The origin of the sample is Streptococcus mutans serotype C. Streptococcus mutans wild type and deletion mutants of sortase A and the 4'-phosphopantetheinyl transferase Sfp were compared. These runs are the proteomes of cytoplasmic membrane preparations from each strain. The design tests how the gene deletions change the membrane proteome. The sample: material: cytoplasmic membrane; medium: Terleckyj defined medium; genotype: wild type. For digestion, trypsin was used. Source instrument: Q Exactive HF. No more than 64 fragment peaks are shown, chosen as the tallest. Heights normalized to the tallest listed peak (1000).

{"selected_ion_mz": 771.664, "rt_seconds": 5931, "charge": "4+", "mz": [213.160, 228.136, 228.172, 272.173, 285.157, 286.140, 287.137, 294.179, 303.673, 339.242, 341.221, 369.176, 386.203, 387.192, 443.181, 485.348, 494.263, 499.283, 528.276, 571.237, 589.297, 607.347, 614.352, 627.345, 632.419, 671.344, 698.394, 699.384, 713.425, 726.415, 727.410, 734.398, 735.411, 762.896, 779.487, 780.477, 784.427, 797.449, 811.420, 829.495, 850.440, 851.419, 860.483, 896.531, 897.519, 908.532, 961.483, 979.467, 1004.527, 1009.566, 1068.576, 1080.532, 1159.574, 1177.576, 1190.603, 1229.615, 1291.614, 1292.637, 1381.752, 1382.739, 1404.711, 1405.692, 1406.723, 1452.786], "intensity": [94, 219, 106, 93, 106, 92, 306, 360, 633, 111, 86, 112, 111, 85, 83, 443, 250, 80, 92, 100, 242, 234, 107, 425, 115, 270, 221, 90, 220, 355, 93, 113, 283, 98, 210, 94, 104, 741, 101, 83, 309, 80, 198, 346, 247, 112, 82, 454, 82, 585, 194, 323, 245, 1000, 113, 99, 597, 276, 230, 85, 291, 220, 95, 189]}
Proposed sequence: VKNGDIVAVN[Deamidated]GITGQVIINPTEDQIAEFK
Probability correct: 95%
Cleavages seen: 17 of 28
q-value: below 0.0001
Observed mass: 3082.627 Da
Explained peaks: {"1177.576": "y10", "797.449": "b8", "1291.614": "y11", "979.467": "y8", "627.345": "b6", "294.179": "y2", "726.415": "b7", "896.531": "b9", "1080.532": "y9", "850.440": "y7", "287.137": "TGQ internal", "1404.711": "y12", "735.411": "y6", "494.263": "y4", "1159.574": "y10-H2O", "589.297": "y10++", "607.347": "y5", "228.136": "QV internal", "1068.576": "b11", "734.398": "b15++", "386.203": "TGQV internal", "228.172": "b2", "285.157": "GQV internal", "571.237": "PTEDQ internal", "213.160": "IV internal", "286.140": "GDI internal", "341.221": "QVI internal", "387.192": "N[Deamidated]GIT internal", "443.181": "PTED internal", "961.483": "y8-H2O"}